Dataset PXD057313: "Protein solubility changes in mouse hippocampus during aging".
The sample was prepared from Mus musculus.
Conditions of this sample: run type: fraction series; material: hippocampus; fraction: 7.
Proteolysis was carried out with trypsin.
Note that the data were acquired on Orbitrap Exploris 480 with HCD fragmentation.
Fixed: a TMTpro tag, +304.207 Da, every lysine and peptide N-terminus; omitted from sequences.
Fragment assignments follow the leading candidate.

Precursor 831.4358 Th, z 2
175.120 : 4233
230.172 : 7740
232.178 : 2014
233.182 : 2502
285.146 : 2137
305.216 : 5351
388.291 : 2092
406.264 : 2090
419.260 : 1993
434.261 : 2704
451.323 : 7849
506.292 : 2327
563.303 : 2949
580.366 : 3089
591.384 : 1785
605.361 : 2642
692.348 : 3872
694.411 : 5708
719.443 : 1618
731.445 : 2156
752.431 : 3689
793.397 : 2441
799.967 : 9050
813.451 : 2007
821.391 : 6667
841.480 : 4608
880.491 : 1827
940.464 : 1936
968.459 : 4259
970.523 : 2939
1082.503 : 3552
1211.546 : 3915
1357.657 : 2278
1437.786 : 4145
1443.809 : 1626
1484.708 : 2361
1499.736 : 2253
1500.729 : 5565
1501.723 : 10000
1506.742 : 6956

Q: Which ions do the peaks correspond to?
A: 305.216 = intact tag; 406.264 = a1; 434.261 = b1; 451.323 = y1; 563.303 = b2; 580.366 = y2; 692.348 = b3; 694.411 = y3; 793.397 = a4; 821.391 = b4; 841.480 = y4; 940.464 = a5; 968.459 = b5; 970.523 = y5; 1082.503 = b6; 1211.546 = b7

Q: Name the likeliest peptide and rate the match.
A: EEEEFNEK [99%]

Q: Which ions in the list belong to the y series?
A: y1, y2, y3, y4 and y5.

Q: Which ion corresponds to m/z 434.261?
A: Ion b1 is the peak at m/z 434.261: the first residue (E), charge 1+.

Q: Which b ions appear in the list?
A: b1, b2, b3, b4, b5, b6 and b7.